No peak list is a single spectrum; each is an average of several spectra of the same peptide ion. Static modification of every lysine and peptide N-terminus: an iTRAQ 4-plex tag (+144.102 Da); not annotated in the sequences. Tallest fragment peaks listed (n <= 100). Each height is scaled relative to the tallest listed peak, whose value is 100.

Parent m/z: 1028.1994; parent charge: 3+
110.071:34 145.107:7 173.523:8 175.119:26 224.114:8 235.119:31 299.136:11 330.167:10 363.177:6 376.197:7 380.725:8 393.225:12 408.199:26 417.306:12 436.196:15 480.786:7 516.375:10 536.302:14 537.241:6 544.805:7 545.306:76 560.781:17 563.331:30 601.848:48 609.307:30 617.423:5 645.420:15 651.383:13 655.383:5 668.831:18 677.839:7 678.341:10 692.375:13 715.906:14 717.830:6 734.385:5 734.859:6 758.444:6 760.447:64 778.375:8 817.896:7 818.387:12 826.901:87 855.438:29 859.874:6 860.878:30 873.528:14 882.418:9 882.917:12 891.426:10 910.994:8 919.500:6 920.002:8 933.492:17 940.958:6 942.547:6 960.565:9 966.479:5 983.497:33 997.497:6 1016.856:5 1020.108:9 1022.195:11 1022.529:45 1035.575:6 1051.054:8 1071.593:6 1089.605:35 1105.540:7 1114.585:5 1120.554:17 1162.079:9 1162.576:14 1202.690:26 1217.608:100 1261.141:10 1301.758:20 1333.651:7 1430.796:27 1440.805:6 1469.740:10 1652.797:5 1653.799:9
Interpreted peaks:
| m/z | ion |
|---|---|
| 175.119 | y1 +R |
| 393.225 | y3 +FA |
| 563.331 | y5 +GI |
| 692.375 | y6 +E |
| 855.438 | y7 +Y |
| 983.497 | y8 +Q |
| 1120.554 | y9 +H |
| 560.781 | y9²⁺ |
| 1217.608 | y10 +P |
| 609.307 | y10²⁺ |
| 677.839 | y11²⁺ +H |
| 734.859 | y12²⁺ +N |
| 778.375 | y13²⁺ +S |
| 1652.797 | y14 +P |
| 826.901 | y14²⁺ |
| 891.426 | y15²⁺ +E |
| 940.958 | y16²⁺ +V |
| 997.497 | y17²⁺ +L |
| 1105.540 | y19²⁺ +SE |
| 1162.079 | y20²⁺ +L |
| 1333.651 | y23²⁺ +VED |
| 417.306 | b1 +K |
| 516.375 | b2 +V |
| 645.420 | b3 +E |
| 760.447 | b4 +D |
| 380.725 | b4²⁺ |
| 873.528 | b5 +L |
| 960.565 | b6 +S |
| 480.786 | b6²⁺ |
| 1089.605 | b7 +E |
| 545.306 | b7²⁺ |
| 1202.690 | b8 +L |
| 601.848 | b8²⁺ |
| 1301.758 | b9 +V |
| 651.383 | b9²⁺ |
| 1430.796 | b10 +E |
| 715.906 | b10²⁺ |
| 933.492 | b14²⁺ |
| 1114.585 | b17²⁺ +PHQ |
| 376.197 | y3-NH3 |
| 668.831 | y11-H2O²⁺ |
| 817.896 | y14-H2O²⁺ |
| 818.387 | y14-NH3²⁺ |
| 882.418 | y15-H2O²⁺ |
| 882.917 | y15-NH3²⁺ |
| 942.547 | b6-H2O |
| 1071.593 | b7-H2O |
| 536.302 | b7-H2O²⁺ |
| 617.423 | a3 |
| 1022.195 | precursor-H2O³⁺ |
| 1022.529 | precursor-NH3³⁺ |
| 235.119 | int(HP) |
| 299.136 | int(PSN) |
| 330.167 | int(LSE) |
| 363.177 | int(PHQ) |
| 436.196 | int(PSNH) |
| 110.071 | immonium H |
| 145.107 | tag ion |
| 678.341 | y11²⁺ 13C |
| 1162.576 | y20²⁺ 13C |
| 1653.799 | y14 13C |
Shortlist:
1) KVEDLSELVEPSNHPHQYEGIFAR [near certain]
Formula: C132[13C]6H212N36[15N]2O42
Share of listed intensity explained: 86%
Bond coverage: 21 of 23
Order not fixed by the main ion series: G20-I21, F22-A23

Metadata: Source species: Plasmodium falciparum. The method of fragmentation was HCD.